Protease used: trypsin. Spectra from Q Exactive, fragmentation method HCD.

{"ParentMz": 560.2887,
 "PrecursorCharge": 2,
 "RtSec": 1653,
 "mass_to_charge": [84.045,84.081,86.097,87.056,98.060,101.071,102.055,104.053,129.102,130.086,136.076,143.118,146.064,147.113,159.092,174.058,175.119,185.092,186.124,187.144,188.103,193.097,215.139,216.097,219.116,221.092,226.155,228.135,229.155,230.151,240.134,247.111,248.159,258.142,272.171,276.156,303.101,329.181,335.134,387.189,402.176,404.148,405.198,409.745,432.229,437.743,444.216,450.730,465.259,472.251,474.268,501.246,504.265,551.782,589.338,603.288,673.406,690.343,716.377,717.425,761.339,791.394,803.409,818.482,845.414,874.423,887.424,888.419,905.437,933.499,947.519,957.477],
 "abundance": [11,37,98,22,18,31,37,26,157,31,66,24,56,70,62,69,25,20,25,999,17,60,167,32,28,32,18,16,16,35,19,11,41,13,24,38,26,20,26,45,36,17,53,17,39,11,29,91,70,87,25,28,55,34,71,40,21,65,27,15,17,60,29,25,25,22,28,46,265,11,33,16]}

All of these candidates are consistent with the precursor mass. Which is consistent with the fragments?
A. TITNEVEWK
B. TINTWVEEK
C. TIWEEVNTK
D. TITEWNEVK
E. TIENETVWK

B

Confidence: 0.99
Fragment ions: 187.144 is a2; 905.437 is y7; 215.139 is b2; 129.102 is y1-H2O; 86.097 is imm. L/I; 147.113 is y1; 690.343 is y5; 159.092 is imm. W; 791.394 is y6; 504.265 is y4; 405.198 is y3; 387.189 is y3-H2O; 276.156 is y2; 84.081 is imm. K-NH3; 102.055 is imm. E; 402.176 is int. NTW; 216.097 is int. NT; 130.086 is y1-NH3; 444.216 is y7-H2O^2; 501.246 is y8-NH3^2; 887.424 is y7-H2O; 87.056 is imm. N; 329.181 is b3; 188.103 is int. NT-CO; 228.135 is int. IN; 258.142 is y2-H2O; 84.045 is imm. E-H2O
Probably co-isolated: YGPSLMPGGNK (2+, m/z 560.78): 221.092 is b2; 472.251 is y5; 603.288 is y6; 716.377 is y7; 803.409 is y8; 957.477 is y10